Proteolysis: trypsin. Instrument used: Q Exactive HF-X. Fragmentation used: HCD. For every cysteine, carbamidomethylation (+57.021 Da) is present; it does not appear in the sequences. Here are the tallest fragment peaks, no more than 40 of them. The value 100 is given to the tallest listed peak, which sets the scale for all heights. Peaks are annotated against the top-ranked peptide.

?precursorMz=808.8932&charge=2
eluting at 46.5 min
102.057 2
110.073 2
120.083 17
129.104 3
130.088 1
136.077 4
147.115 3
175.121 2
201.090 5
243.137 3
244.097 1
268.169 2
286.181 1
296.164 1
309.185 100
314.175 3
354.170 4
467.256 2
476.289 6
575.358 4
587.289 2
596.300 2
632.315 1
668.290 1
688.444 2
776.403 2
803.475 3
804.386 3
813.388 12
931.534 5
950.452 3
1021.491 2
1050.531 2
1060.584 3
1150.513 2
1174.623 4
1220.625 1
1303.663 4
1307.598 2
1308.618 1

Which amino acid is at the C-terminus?
Residue: lysine (K).

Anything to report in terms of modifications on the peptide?
Yes, report cyclisation to pyroglutamate on the N-terminus.

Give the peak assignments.
102.057 [imm E], 110.073 [imm H], 129.104 [y1-H2O], 130.088 [y1-NH3], 136.077 [imm Y], 147.115 [y1], 244.097 [internal EGG], 354.170 [b3], 467.256 [b4], 587.289 [y5], 596.300 [b5], 632.315 [y11²⁺], 776.403 [a7], 804.386 [b7], 813.388 [y7], 950.452 [y8], 1021.491 [y9], 1150.513 [y10], 1307.598 [b12]

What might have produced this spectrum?
(pyro)-QLELEAHPEGGYYK (99%)
Another precursor seems to contribute: EAIENEQDIVSTIR (2+), giving 175.121 [y1], 201.090 [b2], 314.175 [b3], 476.289 [y4], 575.358 [y5], 688.444 [y6], 803.475 [y7], 931.534 [y8], 1060.584 [y9], 1174.623 [y10], 1303.663 [y11]